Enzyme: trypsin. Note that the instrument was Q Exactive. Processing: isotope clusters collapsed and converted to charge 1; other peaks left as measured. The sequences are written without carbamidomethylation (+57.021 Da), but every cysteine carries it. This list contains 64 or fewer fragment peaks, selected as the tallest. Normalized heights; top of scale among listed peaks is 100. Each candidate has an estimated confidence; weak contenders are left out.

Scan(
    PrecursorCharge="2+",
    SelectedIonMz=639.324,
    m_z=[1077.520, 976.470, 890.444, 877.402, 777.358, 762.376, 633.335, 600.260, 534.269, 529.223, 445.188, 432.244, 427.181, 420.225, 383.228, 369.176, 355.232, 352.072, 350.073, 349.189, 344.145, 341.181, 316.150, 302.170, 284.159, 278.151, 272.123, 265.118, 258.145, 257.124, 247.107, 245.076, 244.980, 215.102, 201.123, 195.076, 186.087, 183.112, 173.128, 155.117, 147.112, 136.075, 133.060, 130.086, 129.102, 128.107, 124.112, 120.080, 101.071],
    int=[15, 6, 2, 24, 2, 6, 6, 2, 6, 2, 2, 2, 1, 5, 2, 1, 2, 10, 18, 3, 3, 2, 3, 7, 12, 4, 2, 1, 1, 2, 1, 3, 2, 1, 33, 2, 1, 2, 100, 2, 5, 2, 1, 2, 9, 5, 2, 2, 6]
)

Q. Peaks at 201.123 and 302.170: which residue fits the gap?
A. The residue mass of threonine (T) is 101.048, which matches the gap of 101.047.

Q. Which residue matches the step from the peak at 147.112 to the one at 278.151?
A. The gap amounts to 131.039; the matching residue is methionine (M) at residue mass 131.040.

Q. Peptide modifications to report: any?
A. No, there is none to report.

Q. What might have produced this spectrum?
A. TVTVDEVNAAMK, 99%

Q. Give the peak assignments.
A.
129.10 → y1-H2O
130.09 → y1-NH3
147.11 → y1
173.13 → a2
183.11 → b2-H2O
186.09 → int(NA)
201.12 → b2
215.10 → int(VD)
245.08 → int(DE)
257.12 → int(NAA)
278.15 → y2
284.16 → b3-H2O
302.17 → b3
316.15 → int(TVD)
344.15 → int(VDE)
349.19 → y3
383.23 → b4-H2O
420.23 → y4
445.19 → int(TVDE)
534.27 → y5
633.34 → y6
762.38 → y7
877.40 → y8
976.47 → y9
1077.52 → y10

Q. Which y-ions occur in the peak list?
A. y1, y2, y3, y4, y5, y6, y7, y8, y9 and y10.

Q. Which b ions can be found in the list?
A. b2 and b3.

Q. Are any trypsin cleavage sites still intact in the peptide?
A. No.